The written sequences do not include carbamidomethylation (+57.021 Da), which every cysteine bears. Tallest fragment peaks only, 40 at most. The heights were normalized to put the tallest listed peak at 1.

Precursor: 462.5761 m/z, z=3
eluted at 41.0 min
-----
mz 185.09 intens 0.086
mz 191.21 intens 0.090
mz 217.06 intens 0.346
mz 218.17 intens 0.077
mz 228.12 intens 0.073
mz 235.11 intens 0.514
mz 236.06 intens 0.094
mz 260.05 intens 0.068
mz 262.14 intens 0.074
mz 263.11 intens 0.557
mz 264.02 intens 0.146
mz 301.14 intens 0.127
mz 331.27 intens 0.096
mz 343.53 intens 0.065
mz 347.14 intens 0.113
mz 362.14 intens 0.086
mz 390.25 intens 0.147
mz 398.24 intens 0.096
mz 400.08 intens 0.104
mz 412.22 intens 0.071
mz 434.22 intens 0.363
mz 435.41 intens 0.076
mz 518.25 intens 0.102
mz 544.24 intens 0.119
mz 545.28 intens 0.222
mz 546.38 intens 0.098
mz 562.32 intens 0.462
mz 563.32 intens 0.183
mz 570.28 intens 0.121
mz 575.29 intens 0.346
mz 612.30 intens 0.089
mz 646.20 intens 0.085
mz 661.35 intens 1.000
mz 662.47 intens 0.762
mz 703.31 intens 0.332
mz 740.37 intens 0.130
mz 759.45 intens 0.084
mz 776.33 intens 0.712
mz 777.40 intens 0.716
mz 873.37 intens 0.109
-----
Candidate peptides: {"DGQVIGIGAGQQSR": "90%"}
Error: +0.4 ppm
Protein match: Bifunctional purine biosynthesis protein ATIC (Atic, Q9CWJ9)
Protein positions: 438-451
Protein's organism: Mus musculus
Neutral mass: 1384.706 Da
What each peak is:
m/z 262.14: y2
m/z 301.14: b3
m/z 390.25: y3
m/z 400.08: b4
m/z 518.25: y4
m/z 570.28: b6
m/z 575.29: y5
m/z 646.20: y6
m/z 703.31: y7
m/z 740.37: b8
m/z 873.37: y9

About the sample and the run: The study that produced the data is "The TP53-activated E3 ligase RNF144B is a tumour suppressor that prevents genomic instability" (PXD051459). Derived from Mus musculus. Cleaved with trypsin. Fragment spectra were generated by HCD and measured on Orbitrap Eclipse. Fragment tolerance: 0.5 m/z.